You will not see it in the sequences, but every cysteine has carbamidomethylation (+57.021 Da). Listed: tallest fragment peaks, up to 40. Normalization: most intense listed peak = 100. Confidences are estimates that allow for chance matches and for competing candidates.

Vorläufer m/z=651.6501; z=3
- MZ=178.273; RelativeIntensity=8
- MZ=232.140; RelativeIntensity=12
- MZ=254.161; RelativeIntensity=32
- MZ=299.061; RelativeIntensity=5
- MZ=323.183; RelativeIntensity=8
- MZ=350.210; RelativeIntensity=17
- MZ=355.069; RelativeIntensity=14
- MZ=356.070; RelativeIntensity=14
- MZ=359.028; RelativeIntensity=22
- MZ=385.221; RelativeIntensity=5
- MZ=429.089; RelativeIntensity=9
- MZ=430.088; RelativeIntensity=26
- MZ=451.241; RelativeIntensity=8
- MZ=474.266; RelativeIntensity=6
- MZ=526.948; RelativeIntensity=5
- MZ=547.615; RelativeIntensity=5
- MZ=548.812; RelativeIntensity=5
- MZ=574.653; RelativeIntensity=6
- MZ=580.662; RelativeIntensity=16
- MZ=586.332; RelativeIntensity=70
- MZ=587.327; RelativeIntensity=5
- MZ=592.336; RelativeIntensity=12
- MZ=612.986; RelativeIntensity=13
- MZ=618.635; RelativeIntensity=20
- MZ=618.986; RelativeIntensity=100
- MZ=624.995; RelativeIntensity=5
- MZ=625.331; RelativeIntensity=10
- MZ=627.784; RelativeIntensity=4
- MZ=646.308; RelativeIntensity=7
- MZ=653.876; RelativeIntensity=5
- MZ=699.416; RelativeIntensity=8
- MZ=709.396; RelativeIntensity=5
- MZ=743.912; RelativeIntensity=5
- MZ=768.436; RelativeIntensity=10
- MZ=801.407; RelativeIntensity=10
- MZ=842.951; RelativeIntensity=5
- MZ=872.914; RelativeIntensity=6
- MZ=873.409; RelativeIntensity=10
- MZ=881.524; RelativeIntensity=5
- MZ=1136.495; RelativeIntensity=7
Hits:
  RPS(ph)QPLNTLS(ph)PKLEGR [almost certain]
Mods: phosphorylation on S3 and phosphorylation on S10 | Elemental formula: C77H135N25O30P2 | Mass error: +0.1 ppm | Measured neutral mass: 1951.928 Da | Residues whose order the peaks leave open: R1-P2, S3-N7, T8-S10, P11-K12, L13-E14, G15-R16
What each peak is: [(232.140, "y2"), (254.161, "b2"), (323.183, "b3-H3PO4"), (350.210, "y6++"), (451.241, "b4-H3PO4"), (474.266, "y4"), (548.812, "y10-H3PO4++"), (618.986, "p-H3PO4+++"), (653.876, "y12-H3PO4++"), (699.416, "y6"), (768.436, "y7-H3PO4"), (801.407, "y14-H3PO4++"), (873.409, "b7"), (881.524, "y8-H3PO4")]

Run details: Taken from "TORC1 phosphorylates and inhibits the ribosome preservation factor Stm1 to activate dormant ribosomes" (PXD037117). Species in the dataset: Saccharomyces cerevisiae and Homo sapiens. Conditions of this sample: extract: phosphopeptides (Fe(III)-IMAC enrichment). The mass spectrometer used for acquisition was Orbitrap Fusion Lumos.